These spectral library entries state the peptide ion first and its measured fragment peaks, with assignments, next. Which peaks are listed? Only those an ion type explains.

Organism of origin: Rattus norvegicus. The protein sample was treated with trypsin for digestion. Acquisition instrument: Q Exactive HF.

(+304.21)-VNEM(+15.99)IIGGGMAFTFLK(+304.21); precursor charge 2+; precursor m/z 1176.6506
305.214 331 whole tag
376.288 323 a1
404.283 767 b1
451.320 998 y1
518.326 310 b2
564.404 506 y2
619.374 158 a3
647.369 531 b3
711.472 559 y3
730.405 511 b4-CH4SO
794.403 529 b4
812.520 565 y4
843.489 645 b5-CH4SO
879.492 132 a5
907.487 624 b5
956.574 605 b6-CH4SO
959.589 407 y5
992.578 80 a6
1013.596 172 y6-NH3
1020.572 481 b6
1030.627 266 y6
1070.615 109 b8-CH4SO
1077.596 121 b7
1127.639 196 b9-CH4SO
1161.670 102 y7
1191.634 176 b9
1218.687 193 y8
1258.680 171 y9-NH3
1275.710 238 y9
1314.722 72 y10-H2O
1322.673 146 b10
1329.720 180 b11-CH4SO
1332.731 999 y10
1393.717 110 b11
1445.814 472 y11
1476.783 160 b12-CH4SO
1558.905 115 y12
1577.833 100 b13-CH4SO
1885.018 136 y15-CH4SO
2352.294 712 precursor
ID confidence: near certain, 99%

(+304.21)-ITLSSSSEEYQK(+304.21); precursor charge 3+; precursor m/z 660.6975
136.076 555 immonium Y
199.071 90 int. SE-H2O
217.082 106 int. SE
241.082 50 int. EE-H2O
259.093 89 int. EE
305.215 215 whole tag
346.125 56 int. SEE
390.304 65 a1
418.299 273 b1
451.320 999 y1
501.336 120 b2-H2O
519.347 374 b2
561.369 126 y2-H2O
562.352 426 y2-NH3
579.379 572 y2
604.435 51 a3
614.420 157 b3-H2O
632.431 540 b3
701.453 310 b4-H2O
719.463 527 b4
742.443 402 y3
788.484 334 b5-H2O
806.495 243 b5
871.485 130 y4
875.517 249 b6-H2O
893.527 186 b6
962.549 223 b7-H2O
980.560 93 b7
1091.591 66 b8-H2O
1109.602 132 b8
1238.646 206 b9
ID confidence: near certain, 99%

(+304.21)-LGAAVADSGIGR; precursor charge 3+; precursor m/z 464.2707
112.087 19 immonium R-NH3
143.118 81 int. AV-CO
158.092 39 y1-NH3
159.076 23 int. AD-CO
171.113 48 int. AV
175.119 87 y1
187.071 35 int. AD
215.114 55 y2-NH3
232.140 55 y2
305.214 62 whole tag
331.125 17 int. ADSG
345.224 33 y3
390.304 24 a1
402.246 122 y4
418.298 95 b1
471.269 19 y5-H2O
475.320 196 b2
489.278 490 y5
518.362 84 a3
546.357 629 b3
586.294 33 y6-H2O
587.277 19 y6-NH3
589.399 87 a4
604.305 383 y6
617.394 999 b4
657.331 47 y7-H2O
658.317 15 y7-NH3
675.342 538 y7
688.468 23 a5
716.463 115 b5
774.410 85 y8
1390.797 68 precursor
ID confidence: near certain, 99%

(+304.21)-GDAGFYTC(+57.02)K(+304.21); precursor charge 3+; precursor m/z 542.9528
120.081 696 immonium F
136.076 999 immonium Y
237.123 46 int. YT-CO
265.118 36 int. YT
305.214 125 whole tag
362.236 41 b1
451.320 585 y1
477.263 186 b2
548.300 137 b3
577.328 28 a4
594.323 39 y2-NH3
605.322 896 b4
611.351 560 y2
712.399 327 y3
724.395 441 a5
752.390 808 b5
857.451 70 y4-H2O
875.462 41 y4
887.458 48 a6
915.453 76 b6
ID confidence: near certain, 99%